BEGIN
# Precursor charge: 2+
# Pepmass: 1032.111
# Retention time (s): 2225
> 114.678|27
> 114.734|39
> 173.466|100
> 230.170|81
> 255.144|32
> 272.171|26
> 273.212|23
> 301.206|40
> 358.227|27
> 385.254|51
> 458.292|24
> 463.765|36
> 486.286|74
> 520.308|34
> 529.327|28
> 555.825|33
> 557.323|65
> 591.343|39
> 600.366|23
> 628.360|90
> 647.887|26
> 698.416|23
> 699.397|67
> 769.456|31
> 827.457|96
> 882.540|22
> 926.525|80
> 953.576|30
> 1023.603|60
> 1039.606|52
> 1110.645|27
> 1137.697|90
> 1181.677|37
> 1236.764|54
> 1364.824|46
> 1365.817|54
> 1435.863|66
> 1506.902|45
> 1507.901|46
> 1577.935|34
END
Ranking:
  (tmt)-AGQAAAQVIAAIAAIELPR	0.99
Mods: a TMT 6/10/11-plex tag on the N-terminus; Formula: C89[13C]4H160N25[15N]O26; Calculated monoisotopic mass: 2062.2102 Da; Explained intensity: 82%; Bond coverage: 15 of 18; Source protein: Importin-95 (CTHT_0012280, G0S143); Position in protein: 111-129; Measured neutral mass: 2062.207 Da; Stretches of unproven order: A14-E16, P18-R19
Assignments: 272.171 [y2], 385.254 [y3], 698.416 [y6], 769.456 [y7], 882.540 [y8], 953.576 [y9], 1137.697 [y11], 1236.764 [y12], 1364.824 [y13], 1435.863 [y14], 1506.902 [y15], 1577.935 [y16], 301.206 [b1], 358.227 [b2], 486.286 [b3], 557.323 [b4], 628.360 [b5], 699.397 [b6], 827.457 [b7], 926.525 [b8], 1039.606 [b9], 1110.645 [b10], 1181.677 [b11], 255.144 [y2-NH3], 273.212 [a1], 458.292 [a3], 529.327 [a4], 600.366 [a5], 1023.603 [precursor-NH3++], 230.170 [whole tag], 1365.817 [y13 M+1], 1507.901 [y15 M+1]

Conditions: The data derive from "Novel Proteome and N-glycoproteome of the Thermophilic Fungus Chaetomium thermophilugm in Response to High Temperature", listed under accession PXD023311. Material from Thermochaetoides thermophila was analysed. Recorded for this sample: strain: CGMCC 3.17990; material: mycelium; medium: CCM medium; time: 3 days growth; temperature: 30, 50 and 55 °C mixed in one TMT set; fraction: 18. Proteolysis: trypsin. Recorded with HCD fragmentation (instrument: Q Exactive Plus).